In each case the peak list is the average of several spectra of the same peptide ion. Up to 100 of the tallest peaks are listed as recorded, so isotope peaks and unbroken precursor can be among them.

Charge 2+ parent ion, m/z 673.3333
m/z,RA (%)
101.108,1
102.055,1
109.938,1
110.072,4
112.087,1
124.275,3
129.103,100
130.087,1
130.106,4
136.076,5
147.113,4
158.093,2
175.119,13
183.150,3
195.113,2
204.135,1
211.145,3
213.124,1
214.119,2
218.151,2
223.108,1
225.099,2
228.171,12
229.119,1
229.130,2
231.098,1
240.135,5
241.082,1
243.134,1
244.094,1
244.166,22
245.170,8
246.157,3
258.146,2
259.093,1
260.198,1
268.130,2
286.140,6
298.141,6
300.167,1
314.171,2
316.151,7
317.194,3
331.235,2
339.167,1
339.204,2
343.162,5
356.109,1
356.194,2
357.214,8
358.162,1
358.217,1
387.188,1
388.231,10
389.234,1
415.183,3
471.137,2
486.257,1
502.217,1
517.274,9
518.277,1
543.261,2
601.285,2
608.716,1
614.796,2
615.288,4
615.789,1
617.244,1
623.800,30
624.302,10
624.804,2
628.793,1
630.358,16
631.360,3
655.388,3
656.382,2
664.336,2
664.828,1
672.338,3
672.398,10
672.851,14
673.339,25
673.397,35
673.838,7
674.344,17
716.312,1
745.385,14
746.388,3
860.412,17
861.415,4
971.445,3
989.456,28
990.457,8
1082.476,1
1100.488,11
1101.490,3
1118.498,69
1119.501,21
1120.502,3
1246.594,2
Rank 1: VKEEDDIEAAAR
Reliability: 99%
PTMs: none
Calculated mass: 1344.6521 Da
Intensity explained: 55%
Bond coverage: 11 of 11
Ions assigned:
imm K	101.11
imm E	102.06
imm R-NH3	112.09
y1-NH3	158.09
y1	175.12
b2-NH3	211.15
internal AAA	214.12
b2	228.17
internal DI	229.12
y2-NH3	229.13
internal EE-CO	231.10
internal KE-H2O	240.14
internal EE-H2O	241.08
internal IE	243.13
y2	246.16
internal KE	258.15
internal EE	259.09
y3-NH3	300.17
internal IEA	314.17
y3	317.19
b3-H2O	339.20
internal EAAA	343.16
b3	357.21
internal DIE	358.16
b3 isotope	358.22
internal KEE	387.19
y4	388.23
y4 isotope	389.23
b4	486.26
internal KEED	502.22
y5	517.27
y5 isotope	518.28
b5	601.29
y11-H2O²⁺	614.80
y11-NH3²⁺	615.29
y11-NH3²⁺ isotope	615.79
y11²⁺	623.80
y11²⁺ isotope	624.30
y11²⁺ 2nd isotope	624.80
y6	630.36
y6 isotope	631.36
p-H2O²⁺	664.34
p-NH3²⁺	664.83
p²⁺	673.34
p²⁺ isotope	673.84
b6	716.31
y7	745.39
y7 isotope	746.39
y8	860.41
y8 isotope	861.42
y9-H2O	971.45
y9	989.46
y9 isotope	990.46
y10	1118.50
y10 isotope	1119.50
y10 2nd isotope	1120.50
y11	1246.59

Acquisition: Sampled organism(s): Escherichia coli. The technique used to fragment the peptides was HCD.